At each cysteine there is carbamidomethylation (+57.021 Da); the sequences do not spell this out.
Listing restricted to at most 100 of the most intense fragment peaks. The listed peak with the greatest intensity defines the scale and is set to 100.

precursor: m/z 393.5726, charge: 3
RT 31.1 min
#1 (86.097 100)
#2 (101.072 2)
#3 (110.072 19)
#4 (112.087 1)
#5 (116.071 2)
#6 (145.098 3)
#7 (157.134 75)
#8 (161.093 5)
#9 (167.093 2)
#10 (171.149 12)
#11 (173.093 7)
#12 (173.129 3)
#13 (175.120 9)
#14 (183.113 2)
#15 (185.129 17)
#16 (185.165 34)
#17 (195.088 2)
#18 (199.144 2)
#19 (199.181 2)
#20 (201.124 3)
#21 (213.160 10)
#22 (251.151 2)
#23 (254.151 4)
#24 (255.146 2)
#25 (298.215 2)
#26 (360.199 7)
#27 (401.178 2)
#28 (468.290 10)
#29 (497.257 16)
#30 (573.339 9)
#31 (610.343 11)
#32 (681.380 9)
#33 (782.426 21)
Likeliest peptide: AILVTAIHNAR
Estimated confidence: near certain
Modified residues: none; Monoisotopic mass: 1177.6931 Da; Share of listed intensity explained: 86%; Bond coverage: 8 of 10; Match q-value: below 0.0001; Observed mass: 1177.696 Da
What each peak is:
- imm L/I, 86.097
- imm H, 110.072
- imm R-NH3, 112.087
- internal TA-CO, 145.098
- a2, 157.134
- internal TA, 173.093
- internal VT-CO, 173.129
- y1, 175.120
- internal VT-H2O, 183.113
- b2, 185.129
- internal LV-CO, 185.165
- internal VT, 201.124
- internal LV, 213.160
- internal IH, 251.151
- b3, 298.215
- y3, 360.199
- y4, 497.257
- y5, 610.343
- y6, 681.380
- y7, 782.426

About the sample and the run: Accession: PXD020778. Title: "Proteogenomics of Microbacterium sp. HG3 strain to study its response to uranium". The sample derives from Microbacterium sp. Digestion protease: trypsin. Instrument for these spectra: Q Exactive HF.